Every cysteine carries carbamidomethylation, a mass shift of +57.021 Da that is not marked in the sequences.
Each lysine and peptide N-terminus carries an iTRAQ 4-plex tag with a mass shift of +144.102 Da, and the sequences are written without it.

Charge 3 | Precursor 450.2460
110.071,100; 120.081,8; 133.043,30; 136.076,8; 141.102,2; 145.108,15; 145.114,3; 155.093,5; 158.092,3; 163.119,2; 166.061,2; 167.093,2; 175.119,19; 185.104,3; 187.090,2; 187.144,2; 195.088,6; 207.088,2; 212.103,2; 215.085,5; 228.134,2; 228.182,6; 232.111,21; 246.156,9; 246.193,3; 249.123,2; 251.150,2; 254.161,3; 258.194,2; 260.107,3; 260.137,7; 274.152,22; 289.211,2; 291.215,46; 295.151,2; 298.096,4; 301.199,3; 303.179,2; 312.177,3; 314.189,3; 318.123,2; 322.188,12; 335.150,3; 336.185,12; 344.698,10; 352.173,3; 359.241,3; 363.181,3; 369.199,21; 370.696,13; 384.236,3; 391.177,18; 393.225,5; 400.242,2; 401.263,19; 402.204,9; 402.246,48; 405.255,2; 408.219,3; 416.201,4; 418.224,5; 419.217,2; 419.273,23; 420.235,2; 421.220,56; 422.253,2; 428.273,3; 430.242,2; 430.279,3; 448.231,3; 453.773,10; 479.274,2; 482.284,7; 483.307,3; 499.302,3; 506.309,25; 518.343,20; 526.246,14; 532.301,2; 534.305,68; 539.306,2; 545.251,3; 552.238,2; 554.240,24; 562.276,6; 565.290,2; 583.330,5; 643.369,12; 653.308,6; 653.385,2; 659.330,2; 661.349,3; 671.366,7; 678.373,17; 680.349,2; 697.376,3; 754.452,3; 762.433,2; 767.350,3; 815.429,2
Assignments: immonium H at 110.071, b3+ at 534.305, b2+ at 421.220, y2-NH3+ at 402.246, y1+ at 291.215, immonium C(cam) at 133.043, a3+ at 506.309, y2+ at 419.273, b1+ at 274.152, CV-CO internal at 232.111, y3+ at 518.343, y2-H2O+ at 401.263, y4+ at 678.373, whole tag at 145.108, b4++ at 336.185, a4+ at 643.369, a1+ at 246.156, immonium F at 120.081, b4+ at 671.366, a2+ at 393.225, b5++ at 416.201, HC internal at 298.096, CV internal at 260.107, y4-NH3+ at 661.349, y5++ at 408.219, y5+ at 815.429, LH internal at 251.150, VQ internal at 228.134
Matches:
1. EFLHCVQK 99%
Modified residues: only the fixed ones; Calculated monoisotopic mass: 1347.7213 Da; Error: -3.8 ppm; Explained intensity: 63%; Cleavages seen: 7 of 7; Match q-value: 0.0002; Neutral mass: 1347.716 Da; Residues the ladder does not order: none

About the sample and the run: The origin of the sample is Mus musculus. Sample details: material: sperm; itraq mix: Cmtm4 knockout and wild type. Enzymatic digestion was performed using trypsin. The data come from Q Exactive.